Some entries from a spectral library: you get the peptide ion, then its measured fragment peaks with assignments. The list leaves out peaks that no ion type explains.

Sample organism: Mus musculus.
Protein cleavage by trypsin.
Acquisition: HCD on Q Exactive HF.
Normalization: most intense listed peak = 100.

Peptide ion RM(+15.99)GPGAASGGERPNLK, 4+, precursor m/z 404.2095
101.071,9 (internal-GA-28)
129.066,9 (internal-GA)
129.102,51 (y1-18)
130.086,46 (y1-17)
131.081,16 (internal-AS-28)
147.113,46 (y1)
155.081,9 (internal-GP)
159.076,16 (internal-AS)
212.104,10 (internal-PN)
240.143,8 (b2-64)
260.197,9 (y2)
297.166,22 (b3-64)
304.143,14 (b2)
329.167,7 (b7^2+)
333.169,23 (a3)
361.164,88 (b3)
435.742,53 (y8^2+)
451.239,30 (b5-64)
479.258,100 (y9^2+)
505.766,16 (y10-18^2+)
514.777,65 (y10^2+)
515.233,72 (b5)
522.278,32 (b6-64)
550.299,23 (y11^2+)
569.798,10 (y12-18^2+)
578.804,20 (y12^2+)
586.278,52 (b6)
627.391,9 (y5)
813.449,10 (y7)
814.457,10 (y7 13C)
870.468,23 (y8)
957.517,21 (y9)
Certainty: very high

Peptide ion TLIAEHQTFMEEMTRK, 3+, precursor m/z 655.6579
101.071,18 (imm(Q))
102.056,7 (imm(E))
104.053,22 (imm(M))
110.071,16 (imm(H))
120.081,27 (imm(F))
129.102,17 (y1-18)
130.086,13 (y1-17)
147.113,22 (y1)
187.144,100 (a2)
215.139,46 (b2)
338.147,7 (internal-AEH)
664.345,14 (y5)
719.334,18 (y11^2+)
793.389,21 (y6)
810.860,7 (y13-17^2+)
819.375,28 (y13^2+)
867.410,10 (y14-17^2+)
875.916,35 (y14^2+)
924.429,14 (y7)
1071.493,8 (y8)
1172.542,17 (y9)
Certainty: very high